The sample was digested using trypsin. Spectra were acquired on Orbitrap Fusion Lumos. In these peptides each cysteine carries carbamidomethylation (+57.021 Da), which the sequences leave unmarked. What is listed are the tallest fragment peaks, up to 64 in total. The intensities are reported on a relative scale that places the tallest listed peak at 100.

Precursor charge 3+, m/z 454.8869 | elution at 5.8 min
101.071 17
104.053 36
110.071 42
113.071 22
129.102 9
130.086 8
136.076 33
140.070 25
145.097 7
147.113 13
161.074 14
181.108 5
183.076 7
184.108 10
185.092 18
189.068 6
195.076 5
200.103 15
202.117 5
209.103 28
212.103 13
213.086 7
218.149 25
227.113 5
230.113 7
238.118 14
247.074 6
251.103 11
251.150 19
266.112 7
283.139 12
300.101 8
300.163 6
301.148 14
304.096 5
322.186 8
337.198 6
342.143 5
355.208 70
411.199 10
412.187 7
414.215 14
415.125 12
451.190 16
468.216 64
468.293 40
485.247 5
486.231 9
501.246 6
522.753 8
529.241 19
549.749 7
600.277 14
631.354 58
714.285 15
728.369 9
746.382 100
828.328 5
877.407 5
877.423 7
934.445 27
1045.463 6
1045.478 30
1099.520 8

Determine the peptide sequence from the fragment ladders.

For precursor m/z 454.8869 and charge 3+: neutral mass 1361.639 Da.

For the y series, read from the C-terminus and start from water plus a proton (19.018):
y1 147.113: +128.095 = K
y2 218.149: +71.036 = A
y3 355.208: +137.059 = H
y4 468.293: +113.085 = L/I
y5 631.354: +163.061 = Y
y6 746.382: +115.028 = D
y7 877.423: +131.041 = M
y8 934.445: +57.022 = G
What is left from the last y ion to MH+: 428.20 = an open gap

b series, N-terminal residue first, counted from a proton (1.007):
b2 230.113: +229.106 = possibly Q + T
b3 301.148: +71.035 = A
b5 486.231: +185.083 = possibly A + N, or G + Q

Across the two ladders, b 301.148 to the complement of y 934.445: 128.06 = Q

That gives [gap 229.106]AQGMDYLHAK; these steps do not settle the rest. Mass does not tell L from I, so L stands for either.

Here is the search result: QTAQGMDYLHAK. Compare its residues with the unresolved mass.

229.106: QT, 229.106 by calculation
The whole peptide comes to 1361.640 Da, against 1361.639 measured.

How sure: 0.99
Fragment annotation: 101.071 [a1], 104.053 [imm(M)], 110.071 [imm(H)], 129.102 [y1-H2O], 130.086 [y1-NH3], 136.076 [imm(Y)], 147.113 [y1], 161.074 [int GM-CO], 181.108 [int HA-CO], 189.068 [int GM], 200.103 [int AQ], 202.117 [a2], 209.103 [int HA], 212.103 [b2-H2O], 213.086 [b2-NH3], 218.149 [y2], 230.113 [b2], 247.074 [int MD], 251.150 [int LH], 283.139 [b3-H2O], 301.148 [b3], 304.096 [int GMD], 322.186 [int LHA], 337.198 [y3-H2O], 355.208 [y3], 411.199 [b4-H2O], 414.215 [int YLH], 468.216 [b5-H2O], 468.293 [y4], 485.247 [int YLHA], 486.231 [b5], 522.753 [y9-H2O^2], 529.241 [int DYLH], 631.354 [y5], 714.285 [b7-H2O], 728.369 [y6-H2O], 746.382 [y6], 877.423 [y7], 934.445 [y8], 1045.478 [y9-NH3]